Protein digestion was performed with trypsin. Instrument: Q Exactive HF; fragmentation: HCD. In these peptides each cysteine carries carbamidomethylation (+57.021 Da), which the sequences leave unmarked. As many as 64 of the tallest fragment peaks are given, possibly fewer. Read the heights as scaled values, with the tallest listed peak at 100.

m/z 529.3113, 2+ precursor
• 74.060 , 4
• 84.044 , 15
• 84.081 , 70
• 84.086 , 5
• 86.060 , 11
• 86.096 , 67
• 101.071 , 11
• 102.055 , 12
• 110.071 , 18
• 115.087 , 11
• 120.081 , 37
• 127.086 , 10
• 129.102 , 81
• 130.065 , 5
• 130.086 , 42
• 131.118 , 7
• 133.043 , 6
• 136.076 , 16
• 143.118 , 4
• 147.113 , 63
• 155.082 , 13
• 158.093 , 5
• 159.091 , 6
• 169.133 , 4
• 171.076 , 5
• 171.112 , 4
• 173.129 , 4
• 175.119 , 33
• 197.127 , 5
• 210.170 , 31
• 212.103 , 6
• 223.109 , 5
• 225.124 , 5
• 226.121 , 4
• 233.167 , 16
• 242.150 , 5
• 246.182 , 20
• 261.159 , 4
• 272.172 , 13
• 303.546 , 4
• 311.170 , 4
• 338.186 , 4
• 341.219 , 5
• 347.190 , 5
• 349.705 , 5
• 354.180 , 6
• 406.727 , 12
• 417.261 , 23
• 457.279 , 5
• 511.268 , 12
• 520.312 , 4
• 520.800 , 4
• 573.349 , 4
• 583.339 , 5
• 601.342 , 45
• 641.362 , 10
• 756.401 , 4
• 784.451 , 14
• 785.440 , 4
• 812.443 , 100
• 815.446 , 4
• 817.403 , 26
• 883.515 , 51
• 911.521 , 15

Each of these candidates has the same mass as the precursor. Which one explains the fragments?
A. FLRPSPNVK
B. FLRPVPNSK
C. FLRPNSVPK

(A)

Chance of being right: 99%
Fragment annotation: [(147.113, "y1+"), (246.182, "y2+"), (457.279, "y4+"), (641.362, "y6+"), (261.159, "b2+"), (417.261, "b3+"), (601.342, "b5+"), (349.705, "b6++"), (812.443, "b7+"), (406.727, "b7++"), (911.521, "b8+"), (129.102, "y1-H2O+"), (130.086, "y1-NH3+"), (583.339, "b5-H2O+"), (233.167, "a2+"), (573.349, "a5+"), (784.451, "a7+"), (883.515, "a8+"), (520.312, "prec-H2O++"), (520.800, "prec-NH3++"), (212.103, "internal-PN"), (311.170, "internal-PNV"), (84.081, "K-NH3 immonium"), (86.096, "L/I immonium"), (120.081, "F immonium")]